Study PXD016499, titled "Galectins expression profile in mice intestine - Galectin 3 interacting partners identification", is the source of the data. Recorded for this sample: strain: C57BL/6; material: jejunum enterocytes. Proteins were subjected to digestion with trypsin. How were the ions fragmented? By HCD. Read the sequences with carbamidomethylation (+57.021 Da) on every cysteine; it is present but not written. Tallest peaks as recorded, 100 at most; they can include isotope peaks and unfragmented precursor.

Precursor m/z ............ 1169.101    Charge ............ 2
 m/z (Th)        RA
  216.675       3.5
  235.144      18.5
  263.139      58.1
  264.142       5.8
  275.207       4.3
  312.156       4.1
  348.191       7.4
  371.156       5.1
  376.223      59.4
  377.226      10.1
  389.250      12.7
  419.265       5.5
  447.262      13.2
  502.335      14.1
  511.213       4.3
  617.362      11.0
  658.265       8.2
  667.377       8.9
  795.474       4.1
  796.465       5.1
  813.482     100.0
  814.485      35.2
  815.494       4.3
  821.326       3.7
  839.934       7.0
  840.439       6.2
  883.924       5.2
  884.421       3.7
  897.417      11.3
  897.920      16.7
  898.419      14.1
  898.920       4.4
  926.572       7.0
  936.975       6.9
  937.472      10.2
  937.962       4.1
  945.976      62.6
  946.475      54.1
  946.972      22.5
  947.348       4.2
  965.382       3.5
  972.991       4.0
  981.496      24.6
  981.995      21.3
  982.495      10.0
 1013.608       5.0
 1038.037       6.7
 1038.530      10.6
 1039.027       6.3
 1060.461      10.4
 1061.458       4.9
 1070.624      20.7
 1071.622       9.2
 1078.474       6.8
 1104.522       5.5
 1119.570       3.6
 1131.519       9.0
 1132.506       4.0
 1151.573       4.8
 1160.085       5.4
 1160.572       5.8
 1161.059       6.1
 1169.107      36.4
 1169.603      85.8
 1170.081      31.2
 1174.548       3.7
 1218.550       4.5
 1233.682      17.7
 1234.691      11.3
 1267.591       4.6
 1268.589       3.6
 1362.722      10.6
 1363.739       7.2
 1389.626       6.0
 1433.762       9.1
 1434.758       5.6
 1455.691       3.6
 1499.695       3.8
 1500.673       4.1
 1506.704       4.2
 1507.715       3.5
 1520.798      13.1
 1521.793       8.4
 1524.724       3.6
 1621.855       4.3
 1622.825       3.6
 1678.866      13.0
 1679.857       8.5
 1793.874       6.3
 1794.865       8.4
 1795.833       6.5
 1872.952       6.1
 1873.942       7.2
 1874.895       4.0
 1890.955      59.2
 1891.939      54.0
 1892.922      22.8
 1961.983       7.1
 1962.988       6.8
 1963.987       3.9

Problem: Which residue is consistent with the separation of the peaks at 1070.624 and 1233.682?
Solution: Here the gap is 163.058, a match for tyrosine (Y) with its residue mass of 163.063.

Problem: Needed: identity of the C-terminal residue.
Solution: Lysine, written K.

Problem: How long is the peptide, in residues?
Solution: 22 residues in total.

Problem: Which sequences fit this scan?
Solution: VYLAPDGTSAEYGSIPVDINKK
Assignment confidence: very high

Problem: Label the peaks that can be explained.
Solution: 235.14 -> a2 | 263.14 -> b2 | 264.14 -> b2 M+1 | 275.21 -> y2 | 312.16 -> internal-PVD | 348.19 -> internal-YLA | 371.16 -> internal-PDGT | 376.22 -> b3 | 377.23 -> b3 M+1 | 389.25 -> y3 | 419.27 -> a4 | 447.26 -> b4 | 502.34 -> y4 | 617.36 -> y5 | 667.38 -> internal-PVDINK | 795.47 -> y7-H2O | 796.47 -> y7-NH3 | 813.48 -> y7 | 814.49 -> y7 M+1 | 815.49 -> y7 M+2 | 839.93 -> y16++ | 840.44 -> y16++ M+1 | 926.57 -> y8 | 936.98 -> y18-H2O++ | 937.47 -> y18-NH3++ | 945.98 -> y18++ | 946.48 -> y18++ M+1 | 946.97 -> y18++ M+2 | 972.99 -> y19-NH3++ | 981.50 -> y19++ | 982.00 -> y19++ M+1 | 982.50 -> y19++ M+2 | 1013.61 -> y9 | 1038.04 -> y20++ | 1070.62 -> y10 | 1071.62 -> y10 M+1 | 1104.52 -> b11 | 1119.57 -> y21++ | 1160.09 -> prec-H2O++ | 1169.11 -> prec++ | 1169.60 -> prec++ M+1 | 1233.68 -> y11 | 1234.69 -> y11 M+1 | 1267.59 -> b12 | 1268.59 -> b12 M+1 | 1362.72 -> y12 | 1433.76 -> y13 | 1434.76 -> y13 M+1 | 1506.70 -> b15-H2O | 1507.72 -> b15-H2O M+1 | 1520.80 -> y14 | 1521.79 -> y14 M+1 | 1524.72 -> b15 | 1621.86 -> y15 | 1678.87 -> y16 | 1679.86 -> y16 M+1 | 1793.87 -> y17 | 1794.87 -> y17 M+1 | 1872.95 -> y18-H2O | 1873.94 -> y18-H2O M+1 | 1890.96 -> y18 | 1961.98 -> y19 | 1962.99 -> y19 M+1 | 1963.99 -> y19 M+2

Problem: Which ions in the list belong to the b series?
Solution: b2, b3, b4, b11, b12 and b15.